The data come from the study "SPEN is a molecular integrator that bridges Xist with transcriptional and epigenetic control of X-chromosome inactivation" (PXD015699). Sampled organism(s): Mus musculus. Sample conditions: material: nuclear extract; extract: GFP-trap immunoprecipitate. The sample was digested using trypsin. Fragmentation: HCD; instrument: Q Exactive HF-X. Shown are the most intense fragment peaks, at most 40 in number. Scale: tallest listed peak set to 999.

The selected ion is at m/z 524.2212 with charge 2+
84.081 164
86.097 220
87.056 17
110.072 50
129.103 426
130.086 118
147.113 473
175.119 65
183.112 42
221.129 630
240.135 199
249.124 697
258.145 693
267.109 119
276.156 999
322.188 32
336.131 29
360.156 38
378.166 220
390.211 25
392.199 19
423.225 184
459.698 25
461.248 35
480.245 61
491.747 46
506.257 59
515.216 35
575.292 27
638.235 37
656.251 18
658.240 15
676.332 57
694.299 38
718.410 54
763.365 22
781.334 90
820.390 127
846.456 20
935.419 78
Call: EHSGMNMNK (very strong, 99%)
Formula: C40H66N14O15S2
Calculated mass: 1046.4273 Da
Bond coverage: 5 of 8
Source protein: RNA binding motif protein 6 (Rbm6, S4R1W5)
Observed mass: 1046.428 Da
Identified fragments: 84.081 is imm. K-17, 87.056 is imm. N, 110.072 is imm. H, 129.103 is y1-18, 130.086 is y1-17, 147.113 is y1, 267.109 is b2, 336.131 is b3-18, 392.199 is y3, 459.698 is y8^2+, 515.216 is prec-18^2+, 638.235 is b6-18, 656.251 is b6, 694.299 is y6, 781.334 is y7
Probable co-eluting peptide: LDGSTNAQSR, charge 2, m/z 524.75; its peaks: 175.119 is y1, 390.211 is y3, 461.248 is y4, 575.292 is y5, 763.365 is y7, 820.390 is y8, 935.419 is y9